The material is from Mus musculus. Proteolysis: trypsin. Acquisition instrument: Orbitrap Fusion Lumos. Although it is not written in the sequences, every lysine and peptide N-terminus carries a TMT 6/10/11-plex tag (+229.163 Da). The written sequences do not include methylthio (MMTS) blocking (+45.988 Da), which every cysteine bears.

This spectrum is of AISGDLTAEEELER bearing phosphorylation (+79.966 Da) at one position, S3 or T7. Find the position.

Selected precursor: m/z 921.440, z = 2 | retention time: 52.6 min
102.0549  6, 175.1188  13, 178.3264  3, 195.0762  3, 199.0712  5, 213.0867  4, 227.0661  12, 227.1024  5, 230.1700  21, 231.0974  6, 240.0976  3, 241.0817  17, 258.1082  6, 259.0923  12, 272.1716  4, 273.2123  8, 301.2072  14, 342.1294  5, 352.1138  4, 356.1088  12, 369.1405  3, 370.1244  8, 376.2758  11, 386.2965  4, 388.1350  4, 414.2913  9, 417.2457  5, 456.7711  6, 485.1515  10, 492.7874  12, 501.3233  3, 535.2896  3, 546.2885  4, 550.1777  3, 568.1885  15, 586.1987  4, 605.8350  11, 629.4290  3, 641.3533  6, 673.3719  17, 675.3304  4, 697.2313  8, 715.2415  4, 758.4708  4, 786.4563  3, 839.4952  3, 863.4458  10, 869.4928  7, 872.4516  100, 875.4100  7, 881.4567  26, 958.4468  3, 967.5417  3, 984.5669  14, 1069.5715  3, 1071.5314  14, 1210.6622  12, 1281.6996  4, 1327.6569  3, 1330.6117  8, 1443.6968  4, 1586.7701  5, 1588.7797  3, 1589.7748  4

Localized to T7: AISGDLT[Phospho]AEEELER. Agreement with b3 at 501.3233, b5 at 673.3719 and b6 at 786.4563 is found for T7 but not for S3.

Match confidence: 99%
Marked peaks: 872.4516 p-H3PO4++, 230.1700 cleaved tag, 673.3719 b5, 241.0817 internal EE-H2O, 301.2072 b1, 1071.5314 y9-H3PO4, 175.1188 y1, 259.0923 internal EE, 414.2913 b2, 1330.6117 y12-H3PO4, 273.2123 a1, 370.1244 internal EEE-H2O, 869.4928 b7-H3PO4, 875.4100 y7, 231.0974 internal EE-CO, 102.0549 imm E, 417.2457 y3, 546.2885 y4, 675.3304 y5, 386.2965 a2, 388.1350 internal EEE, 1443.6968 y13-H3PO4, 1069.5715 b9-H3PO4, 501.3233 b3, 786.4563 b6, 958.4468 y8-H3PO4, 1327.6569 b11-H3PO4